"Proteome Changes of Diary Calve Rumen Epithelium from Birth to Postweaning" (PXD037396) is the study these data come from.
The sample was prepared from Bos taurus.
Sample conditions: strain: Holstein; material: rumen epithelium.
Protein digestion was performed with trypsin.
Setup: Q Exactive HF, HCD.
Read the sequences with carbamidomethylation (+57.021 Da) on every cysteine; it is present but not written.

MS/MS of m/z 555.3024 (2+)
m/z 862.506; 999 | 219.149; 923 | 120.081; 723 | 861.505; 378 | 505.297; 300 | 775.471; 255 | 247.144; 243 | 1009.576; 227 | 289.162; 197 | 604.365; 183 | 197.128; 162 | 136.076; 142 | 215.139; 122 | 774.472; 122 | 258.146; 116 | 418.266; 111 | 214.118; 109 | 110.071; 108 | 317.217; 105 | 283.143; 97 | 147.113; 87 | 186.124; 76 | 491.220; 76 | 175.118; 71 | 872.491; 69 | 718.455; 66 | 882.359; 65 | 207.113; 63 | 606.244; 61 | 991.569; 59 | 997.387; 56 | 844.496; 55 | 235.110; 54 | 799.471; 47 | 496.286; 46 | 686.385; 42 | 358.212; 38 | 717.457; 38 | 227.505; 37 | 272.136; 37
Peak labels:
y1 +K 147.11
y3 +NP 358.21
y6 +QLS 686.39
y7 +I 799.47
y4-H2O++ 214.12
a2 283.14
imm F 120.08
imm Y 136.08
Proposed sequence: FYIQLSNPK
How sure: high, 99%
Close rivals: none
Modified residues: none | Chemical formula: C53H80N12O14 | Theoretical neutral mass: 1108.5917 Da | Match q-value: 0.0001 | Protein: Integrin beta (ITGB4, E1B864) | Position in protein: 1080-1088 | Organism: Bos taurus | Observed mass: 1108.590 Da | Order not shown by the fragments: F1-Y2, Q4-S6, N7-P8